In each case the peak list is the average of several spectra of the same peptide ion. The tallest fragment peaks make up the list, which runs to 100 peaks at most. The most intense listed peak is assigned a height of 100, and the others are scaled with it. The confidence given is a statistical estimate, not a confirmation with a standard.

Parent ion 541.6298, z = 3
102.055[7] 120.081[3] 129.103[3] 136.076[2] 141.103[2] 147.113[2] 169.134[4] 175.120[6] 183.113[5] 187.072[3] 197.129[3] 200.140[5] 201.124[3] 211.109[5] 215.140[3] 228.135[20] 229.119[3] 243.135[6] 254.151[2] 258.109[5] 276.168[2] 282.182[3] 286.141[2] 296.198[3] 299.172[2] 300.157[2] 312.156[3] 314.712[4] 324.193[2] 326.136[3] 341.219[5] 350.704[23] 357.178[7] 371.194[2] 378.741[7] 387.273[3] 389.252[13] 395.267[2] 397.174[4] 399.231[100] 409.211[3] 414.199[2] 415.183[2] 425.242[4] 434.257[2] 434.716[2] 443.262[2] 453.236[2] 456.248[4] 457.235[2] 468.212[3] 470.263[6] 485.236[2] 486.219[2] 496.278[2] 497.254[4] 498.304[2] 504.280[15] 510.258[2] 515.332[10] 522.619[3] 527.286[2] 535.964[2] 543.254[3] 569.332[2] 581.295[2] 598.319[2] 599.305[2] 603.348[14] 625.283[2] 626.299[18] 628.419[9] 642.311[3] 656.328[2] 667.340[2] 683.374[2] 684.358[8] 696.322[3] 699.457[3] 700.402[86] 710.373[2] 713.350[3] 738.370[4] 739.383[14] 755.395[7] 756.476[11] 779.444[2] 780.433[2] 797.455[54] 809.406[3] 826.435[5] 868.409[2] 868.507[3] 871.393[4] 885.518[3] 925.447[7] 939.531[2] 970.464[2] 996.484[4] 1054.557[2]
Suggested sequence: LNIEVDAAPPVDLTR
Conf.: 99%
Other possibilities: none
PTMs: none; Monoisotopic mass: 1621.8675 Da; Protein match: Keratin, type I cuticular Ha2 (KRT32, Q14532); Organism: Homo sapiens; Stretches of unproven order: L1-N2
Fragment assignments: imm(E) 102.055, internal PV-CO 169.134, y1 175.120, internal DA 187.072, internal PV 197.129, a2 200.140, internal EV-CO 201.124, b2-NH3 211.109, internal LT 215.140, b2 228.135, internal EV 229.119, internal IE 243.135, internal DAA 258.109, y2 276.168, internal VDA 286.141, internal PVD 312.156, b3-NH3 324.193, b3 341.219, y6^2 350.704, internal NIE 357.178, y3 389.252, y7^2 399.231, internal PPVD 409.211, internal EVDA 415.183, internal PVDL 425.242, b4-NH3 453.236, internal NIEV 456.248, internal IEVD 457.235, b4 470.263, y4 504.280, b5 569.332, y5 603.348, y6-NH3 683.374, b6 684.358, y6 700.402, b7-NH3 738.370, b7 755.395, y7-H2O 779.444, y7-NH3 780.433, y7 797.455, b8-NH3 809.406, b8 826.435, y9 939.531, y10 1054.557

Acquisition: Organism(s): Homo sapiens. The experiment used HCD for fragmentation.